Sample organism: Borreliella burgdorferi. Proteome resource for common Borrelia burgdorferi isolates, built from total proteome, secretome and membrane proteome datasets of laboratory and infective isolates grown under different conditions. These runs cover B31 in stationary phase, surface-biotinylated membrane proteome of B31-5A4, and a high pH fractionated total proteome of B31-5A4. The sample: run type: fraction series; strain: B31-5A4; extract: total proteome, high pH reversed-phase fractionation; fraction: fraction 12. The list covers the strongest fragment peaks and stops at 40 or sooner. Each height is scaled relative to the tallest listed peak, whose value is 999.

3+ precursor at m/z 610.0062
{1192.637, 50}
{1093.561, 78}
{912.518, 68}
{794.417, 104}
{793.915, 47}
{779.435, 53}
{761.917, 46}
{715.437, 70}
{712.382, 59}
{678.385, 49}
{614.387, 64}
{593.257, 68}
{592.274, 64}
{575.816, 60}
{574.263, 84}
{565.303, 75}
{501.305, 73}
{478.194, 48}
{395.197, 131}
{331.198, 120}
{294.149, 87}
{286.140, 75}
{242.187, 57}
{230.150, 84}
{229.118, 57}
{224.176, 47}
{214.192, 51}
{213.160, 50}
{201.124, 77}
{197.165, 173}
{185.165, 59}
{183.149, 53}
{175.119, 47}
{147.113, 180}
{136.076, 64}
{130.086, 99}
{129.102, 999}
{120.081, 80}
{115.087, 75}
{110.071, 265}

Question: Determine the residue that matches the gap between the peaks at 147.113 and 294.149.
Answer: For a gap of 147.036, the match is methionine (M) with oxidation, with residue mass 147.035.

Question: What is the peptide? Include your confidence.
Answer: KIVEGLGTNHTIAVTM(+15.99)K (high)

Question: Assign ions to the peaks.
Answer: 147.11 y_1; 294.15 y_2; 395.20 y_3; 565.30 y_5; 678.39 y_6; 779.44 y_7; 793.92 y_15(2+); 242.19 b_2; 912.52 b_9; 575.82 b_11(2+); 129.10 y_1-H2O; 130.09 y_1-NH3; 230.15 y_2-CH4SO; 331.20 y_3-CH4SO; 501.31 y_5-CH4SO; 614.39 y_6-CH4SO; 715.44 y_7-CH4SO; 761.92 y_15-CH4SO(2+); 224.18 b_2-H2O; 214.19 a_2; 286.14 internal VEG; 110.07 immonium H

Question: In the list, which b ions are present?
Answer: b2, b9 and b11.